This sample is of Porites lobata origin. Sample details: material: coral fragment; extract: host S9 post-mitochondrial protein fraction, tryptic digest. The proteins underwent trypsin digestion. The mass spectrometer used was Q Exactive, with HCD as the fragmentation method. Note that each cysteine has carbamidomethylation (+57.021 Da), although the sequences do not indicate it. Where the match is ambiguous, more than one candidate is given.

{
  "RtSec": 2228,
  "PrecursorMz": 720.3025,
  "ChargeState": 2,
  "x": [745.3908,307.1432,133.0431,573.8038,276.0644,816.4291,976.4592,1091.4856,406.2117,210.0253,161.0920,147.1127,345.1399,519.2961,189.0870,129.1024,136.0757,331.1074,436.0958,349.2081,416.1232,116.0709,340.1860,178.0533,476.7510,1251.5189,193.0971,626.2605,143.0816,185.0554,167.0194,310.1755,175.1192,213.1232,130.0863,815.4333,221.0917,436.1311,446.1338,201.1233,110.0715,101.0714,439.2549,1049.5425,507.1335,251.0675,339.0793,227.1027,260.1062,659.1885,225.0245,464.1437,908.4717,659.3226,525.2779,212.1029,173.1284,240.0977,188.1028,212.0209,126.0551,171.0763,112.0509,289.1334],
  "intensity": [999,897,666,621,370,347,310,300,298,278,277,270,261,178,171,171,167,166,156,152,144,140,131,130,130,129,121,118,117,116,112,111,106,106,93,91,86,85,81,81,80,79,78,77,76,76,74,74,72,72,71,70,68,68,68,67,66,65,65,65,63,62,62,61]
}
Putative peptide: STCDCAPELVCK, confident
Mass error: +1.0 ppm | Bonds covered: 9 of 11 | Source protein: Uncharacterized protein (PLOB_00017460, A0ABN8RFK8) | Position in protein: 94-105 | Organism: Porites lobata
Fragment annotation: 129.1024 y1-H2O | 130.0863 y1-NH3 | 133.0431 immonium C(cam) | 147.1127 y1 | 161.0920 a2 | 171.0763 b2-H2O | 189.0870 b2 | 227.1027 int PE | 260.1062 int VC | 276.0644 int CD | 289.1334 y2-H2O | 307.1432 y2 | 331.1074 b3-H2O | 340.1860 int PEL | 406.2117 y3 | 436.0958 int CDC | 439.2549 int PELV | 446.1338 b4-H2O | 464.1437 b4 | 507.1335 int CDCA | 519.2961 y4 | 626.2605 y10^2 | 745.3908 y6 | 816.4291 y7 | 976.4592 y8 | 1091.4856 y9 | 1251.5189 y10